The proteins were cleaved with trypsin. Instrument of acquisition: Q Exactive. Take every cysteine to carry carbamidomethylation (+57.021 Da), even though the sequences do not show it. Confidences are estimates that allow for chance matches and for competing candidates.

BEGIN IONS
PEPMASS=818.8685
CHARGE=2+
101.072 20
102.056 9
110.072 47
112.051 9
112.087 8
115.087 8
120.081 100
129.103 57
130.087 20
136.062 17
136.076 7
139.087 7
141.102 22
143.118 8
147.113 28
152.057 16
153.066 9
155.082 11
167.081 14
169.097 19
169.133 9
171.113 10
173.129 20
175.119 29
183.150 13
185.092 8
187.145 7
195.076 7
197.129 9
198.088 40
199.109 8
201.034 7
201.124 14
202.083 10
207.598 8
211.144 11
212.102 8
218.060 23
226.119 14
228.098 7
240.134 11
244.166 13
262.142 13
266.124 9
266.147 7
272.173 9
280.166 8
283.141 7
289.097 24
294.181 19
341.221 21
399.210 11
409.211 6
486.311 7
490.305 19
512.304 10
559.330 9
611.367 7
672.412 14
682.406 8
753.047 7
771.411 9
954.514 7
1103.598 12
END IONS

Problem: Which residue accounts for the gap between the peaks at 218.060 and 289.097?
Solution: Subtraction gives 71.037, which matches the residue mass of alanine (A) (71.037).

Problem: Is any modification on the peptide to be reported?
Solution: Yes. What should be reported: phosphorylation on S10.

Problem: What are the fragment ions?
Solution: 120.081 Imm-F, 129.103 y(1)-H2O, 147.113 y(1), 289.097 b(3), 218.060 b(2), 130.087 y(1)-NH3, 294.181 y(2), 490.305 y(4), 672.412 y(6)-H3PO4, 1103.598 y(10)-H3PO4, 559.330 y(5)-H3PO4, 954.514 y(8)

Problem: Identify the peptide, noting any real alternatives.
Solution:
  GCAFSCAILS(+79.97)PVFK | 0.99